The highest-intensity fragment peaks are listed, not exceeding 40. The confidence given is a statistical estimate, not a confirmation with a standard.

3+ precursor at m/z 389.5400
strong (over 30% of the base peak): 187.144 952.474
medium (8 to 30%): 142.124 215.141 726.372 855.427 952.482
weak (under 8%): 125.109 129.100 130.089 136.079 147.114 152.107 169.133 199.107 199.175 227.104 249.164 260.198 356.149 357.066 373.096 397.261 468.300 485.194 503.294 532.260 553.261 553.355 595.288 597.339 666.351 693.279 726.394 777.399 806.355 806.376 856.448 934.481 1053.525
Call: LTPEEEAHLK
Confidence: 99%
Alternatives: none
Formula: C51H83N13O18; Calculated monoisotopic mass: 1165.5979 Da; Share of listed intensity explained: 75%; Bonds covered: 9 of 9; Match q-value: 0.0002; Neutral mass: 1165.598 Da
Assigned peaks:
- 130.089: y1-NH3
- 147.114: y1
- 187.144: a2
- 215.141: b2
- 227.104: internal PE
- 260.198: y2
- 356.149: internal PEE
- 397.261: y3
- 468.300: y4
- 485.194: internal PEEE
- 597.339: y5
- 726.372: y6
- 855.427: y7
- 934.481: y8-H2O
- 952.474: y8
- 1053.525: y9

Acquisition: Organisms in this study: Pan troglodytes and Pongo pygmaeus. The sample: material: sperm cells. The digestion used trypsin. What were the spectra measured on? Orbitrap Fusion.